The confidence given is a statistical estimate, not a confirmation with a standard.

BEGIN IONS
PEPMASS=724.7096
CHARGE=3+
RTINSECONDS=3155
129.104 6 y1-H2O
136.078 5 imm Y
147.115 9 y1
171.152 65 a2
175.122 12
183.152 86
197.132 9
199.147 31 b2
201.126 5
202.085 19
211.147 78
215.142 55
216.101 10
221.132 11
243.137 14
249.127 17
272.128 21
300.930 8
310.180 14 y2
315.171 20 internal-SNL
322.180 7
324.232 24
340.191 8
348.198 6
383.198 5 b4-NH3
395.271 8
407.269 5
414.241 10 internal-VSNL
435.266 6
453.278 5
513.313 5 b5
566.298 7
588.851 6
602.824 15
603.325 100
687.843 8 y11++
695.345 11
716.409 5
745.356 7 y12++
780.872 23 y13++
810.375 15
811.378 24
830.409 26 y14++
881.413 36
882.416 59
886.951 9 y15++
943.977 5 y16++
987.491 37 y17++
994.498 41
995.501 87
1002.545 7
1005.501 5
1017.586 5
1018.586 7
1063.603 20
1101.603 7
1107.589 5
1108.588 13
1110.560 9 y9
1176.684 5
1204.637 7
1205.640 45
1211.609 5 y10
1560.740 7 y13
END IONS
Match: VVSNLVADYTSGLEREEYK 99%
Elemental formula: C95H150N24O34; Theoretical neutral mass: 2171.0746 Da; Share of listed intensity explained: 24%; Backbone bonds with an ion: 11 of 18; Source protein: Protein translocase subunit SecA (secA, A0A2X0R1Y7); Position in protein: 633-651; Species: Brochothrix thermosphacta; Stretches of unproven order: S11-E17

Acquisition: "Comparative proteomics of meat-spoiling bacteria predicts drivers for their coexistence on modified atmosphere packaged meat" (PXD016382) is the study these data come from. Conditions of this sample: material: bacterial cells; medium: meat simulation medium; time: exponential growth phase. Proteins were proteolysed with trypsin. For these measurements the instrument was Q Exactive HF-X and fragmentation was done by HCD.